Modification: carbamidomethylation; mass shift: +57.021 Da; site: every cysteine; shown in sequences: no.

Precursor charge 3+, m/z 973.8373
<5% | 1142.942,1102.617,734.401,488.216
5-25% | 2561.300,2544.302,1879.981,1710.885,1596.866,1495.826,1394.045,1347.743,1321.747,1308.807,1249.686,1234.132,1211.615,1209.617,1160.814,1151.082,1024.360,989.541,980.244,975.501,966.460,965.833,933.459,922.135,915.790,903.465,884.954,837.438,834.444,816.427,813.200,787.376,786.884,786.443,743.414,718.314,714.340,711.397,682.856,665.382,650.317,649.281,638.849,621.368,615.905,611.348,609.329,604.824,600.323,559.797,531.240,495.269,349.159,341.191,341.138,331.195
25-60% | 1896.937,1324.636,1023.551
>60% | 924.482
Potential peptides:
1. ASSIPGHPLQLFVFTDGEVSDTFSVIR: 0.90
Formula: C133H203N33O41
Calculated monoisotopic mass: 2918.4814 Da
Matched intensity: 48%
Bonds covered: 9 of 26
Species: Mus musculus
Residues the ladder does not order: A1-I4, P5-H7, P8-V13, F14-T15, G17-E18, D21-T22, F23-R27
Ion assignments:
y5 621.368
b7 650.317
b13-H2O^2 665.382
y14^2 786.884
y7 837.438
y8 924.482
y9 1023.551
y11 1209.617
y12 1324.636
b13 1347.743
b16 1710.885
b18 1896.937
y23-NH3 2544.302
y23 2561.300

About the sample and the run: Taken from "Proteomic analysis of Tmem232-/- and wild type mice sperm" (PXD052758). Sample origin: Mus musculus. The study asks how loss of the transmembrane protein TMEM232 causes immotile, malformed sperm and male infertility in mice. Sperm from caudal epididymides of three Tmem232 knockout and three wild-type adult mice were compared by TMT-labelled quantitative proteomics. The peptides result from digestion with trypsin. Mass spectrometer: timsTOF Pro. Peaks come from MaxQuant's processed lists, in which most multiply charged fragments are given as 1+.